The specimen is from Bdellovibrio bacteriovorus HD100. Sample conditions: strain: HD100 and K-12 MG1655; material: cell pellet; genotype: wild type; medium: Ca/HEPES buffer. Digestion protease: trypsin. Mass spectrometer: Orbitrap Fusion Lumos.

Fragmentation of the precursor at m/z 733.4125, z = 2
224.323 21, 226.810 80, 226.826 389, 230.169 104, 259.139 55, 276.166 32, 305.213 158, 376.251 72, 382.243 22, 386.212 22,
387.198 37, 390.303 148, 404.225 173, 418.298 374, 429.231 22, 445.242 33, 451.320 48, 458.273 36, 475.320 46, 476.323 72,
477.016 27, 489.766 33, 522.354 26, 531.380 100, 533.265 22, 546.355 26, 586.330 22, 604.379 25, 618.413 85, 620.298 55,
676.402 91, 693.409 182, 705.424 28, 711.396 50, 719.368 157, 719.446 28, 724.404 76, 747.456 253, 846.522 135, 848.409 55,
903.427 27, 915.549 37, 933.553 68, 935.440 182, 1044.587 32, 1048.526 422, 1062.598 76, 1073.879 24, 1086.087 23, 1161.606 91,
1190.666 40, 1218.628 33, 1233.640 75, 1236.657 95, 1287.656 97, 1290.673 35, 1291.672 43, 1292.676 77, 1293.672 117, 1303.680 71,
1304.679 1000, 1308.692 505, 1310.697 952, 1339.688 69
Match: [+304.2071]-ILSEVSEQTR
Confidence in the match: firm
Modifications: a TMTpro tag on the N-terminus; Protein match: Chemotaxis protein (cheW, Q6MQA0); Measured neutral mass: 1464.810 Da
Peak assignments:
ion	m/z
y_9	1048.53
b_1	418.30
b_4	747.46
y_8	935.44
y_3	404.23
cleaved tag	305.21
y_6	719.37
a_1	390.30
b_5	846.52
b_2	531.38
b_3	618.41
parent-H2O²⁺	724.40
b_7	1062.60
b_6	933.55
y_2-NH3	259.14
y_7	848.41
y_5	620.30
b_8	1190.67
b_6-H2O	915.55
y_3-NH3	387.20
b_7-H2O	1044.59
y_2	276.17
y_4	533.27
int LSEV	429.23
y_3-H2O	386.21